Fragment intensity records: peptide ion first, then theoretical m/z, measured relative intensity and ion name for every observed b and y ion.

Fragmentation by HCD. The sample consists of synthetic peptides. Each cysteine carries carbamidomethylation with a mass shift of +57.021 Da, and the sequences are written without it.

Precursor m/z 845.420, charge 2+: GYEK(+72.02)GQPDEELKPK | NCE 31
147.113	134	y1+
221.092	190	b2+
244.166	999	y2+
350.135	77	b3+
372.261	113	y3+
474.209	5	b8++
478.258	4	y8++
485.345	43	y4+
542.288	17	y9++
550.251	109	b4+
607.272	65	b5+
614.387	49	y5+
670.856	96	y11++
735.331	101	b6+
743.430	53	y6+
816.909	4	y13++
858.457	5	y7+
955.509	482	y8+
1083.568	14	y9+
1140.589	245	y10+
1205.496	1	b10+
1318.580	13	b11+
1340.706	44	y11+
1446.675	7	b12+
1469.748	18	y12+

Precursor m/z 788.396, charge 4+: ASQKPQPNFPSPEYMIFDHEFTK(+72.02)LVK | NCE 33
147.113	481	y1+
159.076	388	b2+
246.181	310	y2+
287.135	83	b3+
359.265	194	y3+
426.222	111	b8++
499.756	312	b9++
512.283	62	b5+
537.303	105	y8++
559.381	123	y4+
640.341	676	b6+
656.997	271	y15+++
660.429	106	y5+
668.351	100	y10++
724.893	138	y11++
790.413	122	y12++
807.497	275	y6+
851.437	679	b8+
871.945	295	y13++
936.540	167	y7+
984.992	999	y15++
998.505	499	b9+
1028.508	369	y16++
1073.599	333	y8+
1077.035	744	y17++
1150.569	111	y18++
1188.626	352	y9+
1279.643	108	b12+
1335.694	691	y10+
1448.778	312	y11+
1579.819	160	y12+

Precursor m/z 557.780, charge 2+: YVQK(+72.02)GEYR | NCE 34
175.119	119	y1+
263.139	134	b2+
338.182	287	y2+
362.685	21	y5++
391.198	64	b3+
426.714	49	y6++
467.225	36	y3+
476.248	14	y7++
524.246	542	y4+
591.314	16	b4+
648.335	4	b5+
724.362	519	y5+
852.421	999	y6+
951.489	200	y7+

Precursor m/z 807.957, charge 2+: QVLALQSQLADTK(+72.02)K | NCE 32
147.113	287	y1+
228.134	999	b2+
341.218	355	b3+
347.229	364	y2+
412.255	410	b4+
448.277	300	y3+
525.340	48	b5+
545.791	19	y9++
563.304	330	y4+
602.333	25	y10++
634.341	307	y5+
637.851	20	y11++
734.904	10	b13++
740.430	40	b7+
747.425	400	y6+
875.483	142	y7+
962.515	500	y8+
981.573	32	b9+
1090.574	409	y9+
1203.658	425	y10+
1268.684	31	b12+
1274.695	374	y11+
1387.779	341	y12+
1468.801	4	b13+
1486.848	17	y13+

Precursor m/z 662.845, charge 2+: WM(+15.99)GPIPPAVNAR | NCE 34
175.119	148	y1+
246.156	21	y2+
314.182	13	y6++
334.122	127	b2+
360.199	19	y3+
362.709	214	y7++
391.143	39	b3+
459.267	11	y4+
488.196	7	b4+
530.305	20	y5+
601.280	20	b5+
627.357	119	y6+
724.410	999	y7+
837.494	35	y8+
934.547	232	y9+
991.568	885	y10+
1079.534	96	b10+
1138.604	46	y11+

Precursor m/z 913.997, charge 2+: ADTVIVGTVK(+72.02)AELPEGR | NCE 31
175.119	435	y1+
187.071	76	b2+
232.140	418	y2+
288.119	485	b3+
361.183	42	y3+
387.187	947	b4+
458.236	999	y4+
486.261	130	y8++
500.271	442	b5+
571.320	542	y5+
599.340	90	b6+
664.364	32	y12++
700.362	288	y6+
757.409	54	b8+
771.400	411	y7+
971.516	551	y8+
1056.594	18	b10+
1070.584	216	y9+
1171.632	200	y10+
1228.653	971	y11+
1256.673	18	b12+
1327.722	645	y12+
1440.806	221	y13+
1595.853	4	b15+

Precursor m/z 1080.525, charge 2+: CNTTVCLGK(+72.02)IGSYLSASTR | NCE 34
175.119	999	y1+
521.268	175	y5+
797.415	223	y7+
884.447	191	y8+
941.469	652	y9+
1054.553	538	y10+
1311.690	329	y12+

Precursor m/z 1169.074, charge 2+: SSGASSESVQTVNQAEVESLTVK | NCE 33
303.130	166	b4+
347.229	400	y3+
547.345	305	y5+
676.388	367	y6+
775.456	190	y7+
904.499	182	y8+
975.536	335	y9+
1103.594	220	y10+
1217.637	999	y11+
1316.706	352	y12+
1417.753	525	y13+
1545.812	613	y14+
1731.912	282	y16+

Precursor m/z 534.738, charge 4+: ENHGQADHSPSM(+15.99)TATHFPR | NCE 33
175.119	190	y1+
210.124	14	y3++
244.093	61	b2+
272.172	632	y2+
278.653	548	y4++
329.177	224	y5++
364.696	61	y6++
381.152	204	b3+
387.522	147	y10+++
415.219	59	y7++
419.240	999	y3+
438.173	60	b4+
445.181	318	b8++
462.219	98	y12+++
488.697	165	b9++
488.737	83	y8++
524.240	34	y14+++
532.253	200	y9++
556.299	866	y4+
566.232	51	b5+
580.739	93	b11++
580.779	862	y10++
585.934	168	y16+++
624.296	304	y11++
631.620	108	y17+++
637.269	65	b6+
654.257	83	b12++
657.347	998	y5+
692.825	49	y12++
704.781	68	b13++
728.384	331	y6+
750.338	26	y13++
752.296	332	b7+
785.857	29	y14++
829.432	325	y7+
878.397	28	y16++
889.355	66	b8+
976.387	49	b9+
976.467	58	y8+
1063.499	127	y9+
1160.552	63	y10+

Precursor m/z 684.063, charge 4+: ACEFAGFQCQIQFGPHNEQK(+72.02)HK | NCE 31
147.113	298	y1+
284.172	394	y2+
428.220	49	y6++
484.288	170	y3+
512.264	902	y12+++
545.275	218	y8++
573.786	499	y9++
612.346	124	y4+
636.245	104	b6+
647.320	999	y10++
711.350	324	y11++
741.389	125	y5+
767.892	859	y12++
817.360	8	b20+++
831.921	134	y13++
855.432	291	y6+
911.936	29	y14++
1078.010	33	y17++
1089.544	181	y8+
1146.565	287	y9+
1293.633	137	y10+
1331.600	19	y21++
1421.692	62	y11+
1534.776	28	y12+

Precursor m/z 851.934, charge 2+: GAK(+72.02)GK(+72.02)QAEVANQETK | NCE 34
129.066	66	b2+
147.113	142	y1+
248.160	245	y2+
329.182	999	b3+
377.203	122	y3+
386.203	369	b4+
505.262	178	y4+
586.320	275	b5+
619.305	460	y5+
659.336	10	y11++
690.342	770	y6+
714.378	48	b6+
785.415	55	b7+
787.905	47	y13++
789.410	493	y7+
914.458	56	b8+
918.453	503	y8+
989.490	886	y9+
1013.526	25	b9+
1084.563	10	b10+
1117.548	573	y10+
1198.606	10	b11+
1317.664	202	y11+
1374.686	719	y12+